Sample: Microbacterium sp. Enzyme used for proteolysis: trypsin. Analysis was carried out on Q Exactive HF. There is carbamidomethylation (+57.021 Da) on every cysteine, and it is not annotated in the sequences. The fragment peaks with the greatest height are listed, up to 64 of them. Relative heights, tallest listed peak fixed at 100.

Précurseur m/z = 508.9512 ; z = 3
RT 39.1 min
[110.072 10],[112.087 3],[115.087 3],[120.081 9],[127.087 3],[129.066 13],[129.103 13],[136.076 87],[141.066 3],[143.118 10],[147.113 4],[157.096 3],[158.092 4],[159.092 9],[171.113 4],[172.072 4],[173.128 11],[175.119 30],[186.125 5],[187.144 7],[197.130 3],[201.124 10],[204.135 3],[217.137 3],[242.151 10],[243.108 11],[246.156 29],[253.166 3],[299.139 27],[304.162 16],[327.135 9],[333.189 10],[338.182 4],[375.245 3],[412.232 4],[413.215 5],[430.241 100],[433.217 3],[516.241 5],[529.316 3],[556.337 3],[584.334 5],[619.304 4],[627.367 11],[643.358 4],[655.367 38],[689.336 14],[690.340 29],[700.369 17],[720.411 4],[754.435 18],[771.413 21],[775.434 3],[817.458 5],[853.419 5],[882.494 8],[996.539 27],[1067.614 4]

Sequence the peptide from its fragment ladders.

The precursor sits at m/z 508.9512 with charge 3+, so the neutral mass is 1523.832 Da.

y-ion ladder, read starting at the C-terminus, from H2O plus a proton (19.018):
y1 175.119: +156.101 = R
y2 246.156: +71.037 = A
y3 333.189: +87.033 = S
y4 430.241: +97.052 = P
y5 529.316: +99.075 = V
y6 643.358: +114.042 = N
y7 700.369: +57.011 = G
y8 771.413: +71.044 = A
Going from the last y ion to the whole peptide (MH+): 753.43 = unidentified residues

Here is the b series, read from the N-terminus and starting from a proton (1.007):
b? 584.334: +583.327 = unidentified residues
b? 655.367: +71.033 = A
b? 754.435: +99.068 = V
b? 882.494: +128.059 = a gap, perhaps Q, or A + G
b? 996.539: +114.045 = N

Partial sequence: [583.327 Da]AVAGNVPSAR.

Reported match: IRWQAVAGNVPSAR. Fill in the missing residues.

Gap 583.327 -> IRWQ (583.323)
Total: 1523.832 Da calculated, 1523.832 Da from the precursor.

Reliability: very high
Fragment ions: 430.241: y4; 655.367: b5; 175.119: y1; 246.156: y2; 996.539: b9; 771.413: y8; 754.435: b6; 700.369: y7; 129.066: int. AG; 243.108: int. AGN; 242.151: int. AVA; 143.118: int. AV-CO; 333.189: y3; 159.092: Imm-W; 882.494: b8; 584.334: b4; 413.215: y4-NH3; 158.092: y1-NH3; 643.358: y6; 171.113: int. AV; 172.072: int. GN; 412.232: y4-H2O; 529.316: y5; 253.166: b2-NH3; 112.087: Imm-R-NH3; 556.337: a4; 197.130: int. VP; 127.087: b2-NH3 2+